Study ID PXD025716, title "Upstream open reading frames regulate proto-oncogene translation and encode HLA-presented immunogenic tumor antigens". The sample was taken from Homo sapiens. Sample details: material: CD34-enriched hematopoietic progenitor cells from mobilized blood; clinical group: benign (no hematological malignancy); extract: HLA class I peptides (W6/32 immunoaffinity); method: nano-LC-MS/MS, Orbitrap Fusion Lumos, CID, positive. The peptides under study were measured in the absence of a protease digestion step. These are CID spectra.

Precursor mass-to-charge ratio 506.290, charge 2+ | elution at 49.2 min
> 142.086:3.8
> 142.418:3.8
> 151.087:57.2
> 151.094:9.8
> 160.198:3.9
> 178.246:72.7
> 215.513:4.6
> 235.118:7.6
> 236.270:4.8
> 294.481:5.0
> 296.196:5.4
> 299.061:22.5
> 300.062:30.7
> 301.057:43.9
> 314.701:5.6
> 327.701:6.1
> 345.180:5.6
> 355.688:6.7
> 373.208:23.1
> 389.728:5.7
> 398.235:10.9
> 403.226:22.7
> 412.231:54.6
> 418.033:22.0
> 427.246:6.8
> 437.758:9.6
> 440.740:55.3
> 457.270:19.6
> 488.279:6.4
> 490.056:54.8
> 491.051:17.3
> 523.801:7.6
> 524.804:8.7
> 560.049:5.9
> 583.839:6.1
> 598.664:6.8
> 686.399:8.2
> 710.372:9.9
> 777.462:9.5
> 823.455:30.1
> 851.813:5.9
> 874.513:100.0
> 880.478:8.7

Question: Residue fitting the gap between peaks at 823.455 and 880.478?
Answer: Peak-to-peak difference 57.023; matches glycine (G), residue mass 57.021.

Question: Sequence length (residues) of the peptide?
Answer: The peptide is 9 residues long.

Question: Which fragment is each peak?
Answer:
mz,ion
777.462,y7
874.513,y8
437.758,y8++
235.118,b2
710.372,b6
355.688,b6++
823.455,b7
412.231,b7++
880.478,b8
440.740,b8++
373.208,b3-H2O
403.226,b7-H2O++
686.399,int. PRATFL

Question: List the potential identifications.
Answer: HPRATFLGL
Assignment confidence: very strong

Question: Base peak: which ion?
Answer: The ion y8 accounts for m/z 874.513: the last 8 residues (PRATFLGL), charge 1+.

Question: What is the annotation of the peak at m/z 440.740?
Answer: The peak at m/z 440.740 belongs to b8++, i.e. the first 8 residues (HPRATFLG), charge 2+.